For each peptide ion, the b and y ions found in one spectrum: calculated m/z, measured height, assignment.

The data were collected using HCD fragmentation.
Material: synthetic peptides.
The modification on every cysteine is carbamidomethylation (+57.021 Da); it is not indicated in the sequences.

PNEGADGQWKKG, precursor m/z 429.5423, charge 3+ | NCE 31
204.134, 100 (y2+)
212.103, 78 (b2+)
259.658, 15 (y4++)
332.229, 54 (y3+)
341.146, 40 (b3+)
352.198, 88 (y6++)
398.167, 37 (b4+)
409.711, 19 (y7++)
445.230, 13 (y8++)
469.204, 34 (b5+)
473.741, 50 (y9++)
518.309, 68 (y4+)
538.262, 39 (y10++)
584.231, 35 (b6+)
595.283, 56 (y11++)
641.253, 13 (b7+)
646.367, 7 (y5+)
703.389, 36 (y6+)
818.416, 27 (y7+)
889.453, 11 (y8+)
946.474, 47 (y9+)

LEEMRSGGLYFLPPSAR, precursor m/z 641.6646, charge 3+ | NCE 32
175.119, 8 (y1+)
215.624, 2 (y4++)
243.134, 8 (b2+)
264.150, 27 (y5++)
333.188, 2 (y3+)
430.241, 16 (y4+)
487.242, 2 (b9++)
527.294, 100 (y5+)
640.378, 15 (y6+)
776.409, 3 (y14++)
787.446, 11 (y7+)
840.930, 7 (y15++)
860.393, 6 (b8+)
905.451, 3 (y16++)
950.509, 3 (y8+)
973.477, 16 (b9+)
1136.541, 17 (b10+)
1283.609, 12 (b11+)
1396.693, 4 (b12+)

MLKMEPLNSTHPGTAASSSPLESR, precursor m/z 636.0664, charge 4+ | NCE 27
175.119, 3 (y1+)
245.132, 3 (b2+)
262.151, 9 (y2+)
301.169, 64 (y5++)
344.685, 11 (y6++)
365.685, 5 (b6++)
373.227, 2 (b3+)
391.194, 12 (y3+)
422.227, 4 (b7++)
479.248, 2 (b8++)
504.267, 18 (b4+)
513.255, 1 (b14+++)
536.934, 3 (b15+++)
560.613, 4 (b16+++)
589.624, 2 (b17+++)
601.330, 100 (y5+)
630.315, 4 (y13++)
633.310, 12 (b5+)
641.818, 3 (b11++)
688.362, 19 (y6+)
718.855, 2 (b13++)
730.363, 2 (b6+)
766.378, 2 (y22+++)
769.379, 4 (b14++)
775.394, 12 (y7+)
792.884, 1 (y16++)
804.073, 1 (y23+++)
804.897, 23 (b15++)
840.416, 23 (b16++)
843.447, 2 (b7+)
849.906, 5 (y17++)
862.427, 8 (y8+)
883.932, 11 (b17++)
927.448, 6 (b18++)
933.464, 1 (y9+)
970.964, 6 (b19++)
1282.628, 3 (b11+)

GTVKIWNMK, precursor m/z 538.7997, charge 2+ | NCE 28
147.113, 45 (y1+)
159.076, 15 (b2+)
258.145, 6 (b3+)
278.153, 21 (y2+)
386.240, 8 (b4+)
392.196, 25 (y3+)
400.227, 3 (b7++)
410.231, 43 (y6++)
459.765, 44 (y7++)
499.324, 27 (b5+)
510.289, 15 (y8++)
578.276, 70 (y4+)
685.403, 10 (b6+)
691.360, 100 (y5+)
799.446, 21 (b7+)
819.455, 78 (y6+)
918.523, 23 (y7+)
930.487, 13 (b8+)